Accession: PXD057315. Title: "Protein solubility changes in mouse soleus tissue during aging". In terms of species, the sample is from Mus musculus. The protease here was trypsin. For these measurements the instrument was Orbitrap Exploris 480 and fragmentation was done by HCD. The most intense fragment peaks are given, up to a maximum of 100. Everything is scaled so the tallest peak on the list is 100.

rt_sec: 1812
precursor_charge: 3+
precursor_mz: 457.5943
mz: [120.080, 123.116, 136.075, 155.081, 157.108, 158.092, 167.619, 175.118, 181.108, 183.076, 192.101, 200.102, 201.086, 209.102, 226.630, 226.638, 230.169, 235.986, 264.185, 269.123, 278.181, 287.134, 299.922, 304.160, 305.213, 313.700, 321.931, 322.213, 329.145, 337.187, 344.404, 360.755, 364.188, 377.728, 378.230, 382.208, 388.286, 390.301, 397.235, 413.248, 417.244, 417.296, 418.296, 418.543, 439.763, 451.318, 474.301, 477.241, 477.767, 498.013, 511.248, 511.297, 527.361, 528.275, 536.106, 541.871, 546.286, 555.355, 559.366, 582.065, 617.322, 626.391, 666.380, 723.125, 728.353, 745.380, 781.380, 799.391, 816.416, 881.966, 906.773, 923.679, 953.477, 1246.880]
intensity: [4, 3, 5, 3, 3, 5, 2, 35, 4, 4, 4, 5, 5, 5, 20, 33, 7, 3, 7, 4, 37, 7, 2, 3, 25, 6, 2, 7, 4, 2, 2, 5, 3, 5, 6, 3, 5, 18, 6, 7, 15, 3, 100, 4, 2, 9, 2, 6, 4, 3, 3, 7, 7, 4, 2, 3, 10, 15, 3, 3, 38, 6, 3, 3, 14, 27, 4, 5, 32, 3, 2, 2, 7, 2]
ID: (+304.21)-LHAQAELER [high]
Modifications: a TMTpro tag on the N-terminus; Chemical formula: C53[13C]7H100N16[15N]2O18; Cleavages seen: 8 of 8; Protein: Syncoilin (Sync, Q9EPM5); Species: Mus musculus; Neutral mass: 1369.761 Da; Stretches of unproven order: none
Identified fragments: 175.118: y1+; 304.160: y2+; 417.244: y3+; 546.286: y4+; 617.322: y5+; 745.380: y6+; 816.416: y7+; 953.477: y8+; 477.241: y8++; 418.296: b1+; 555.355: b2+; 278.181: b2++; 626.391: b3+; 313.700: b3++; 377.728: b4++; 413.248: b5++; 477.767: b6++; 157.108: y1-H2O+; 158.092: y1-NH3+; 287.134: y2-NH3+; 528.275: y4-H2O+; 728.353: y6-NH3+; 364.188: y6-H2O++; 799.391: y7-NH3+; 390.301: a1+; 527.361: a2+; 181.108: int. HA-CO; 183.076: int. AE-H2O; 200.102: int. AQ; 201.086: int. AE; 209.102: int. HA; 329.145: int. QAE; 305.213: intact tag